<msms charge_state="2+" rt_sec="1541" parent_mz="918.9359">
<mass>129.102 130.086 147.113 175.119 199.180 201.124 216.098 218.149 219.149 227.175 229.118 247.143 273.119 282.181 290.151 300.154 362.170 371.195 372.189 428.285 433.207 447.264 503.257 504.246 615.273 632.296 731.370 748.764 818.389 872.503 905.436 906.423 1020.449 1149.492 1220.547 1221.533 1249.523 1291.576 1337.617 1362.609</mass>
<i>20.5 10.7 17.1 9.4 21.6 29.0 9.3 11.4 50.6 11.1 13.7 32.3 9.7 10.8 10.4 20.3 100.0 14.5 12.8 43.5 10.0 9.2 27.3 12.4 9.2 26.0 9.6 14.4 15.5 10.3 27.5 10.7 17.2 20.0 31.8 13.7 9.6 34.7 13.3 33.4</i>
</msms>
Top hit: FVDIAAAEDSSVENQNK
Certainty: 99%
Next best: none close
Intensity explained: 70% | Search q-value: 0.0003 | Protein's organism: Plasmodium falciparum | Measured neutral mass: 1835.857 Da
Annotation:
y1-H2O	129.102
y1-NH3	130.086
y1	147.113
int(DI-CO)	201.124
a2	219.149
int(DI)	229.118
b2	247.143
int(DIA)	300.154
b3	362.170
int(DIAA)	371.195
y3-NH3	372.189
y4	503.257
y5-NH3	615.273
y5	632.296
y6	731.370
y7	818.389
y8	905.436
y9	1020.449
y10	1149.492
y11	1220.547
y12	1291.576
y13	1362.609

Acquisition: This sample is of Plasmodium falciparum 3D7 origin. The sample: material: asexual blood-stage parasites (saponin-isolated); genotype: PfCullin-2-cDDHA knock-in (HA-tagged); treatment: bait PfCullin-2-HA; extract: anti-HA immunoprecipitate. Peptides were produced with trypsin as the protease. Peptides were fragmented with HCD and the spectra were recorded on Q Exactive HF.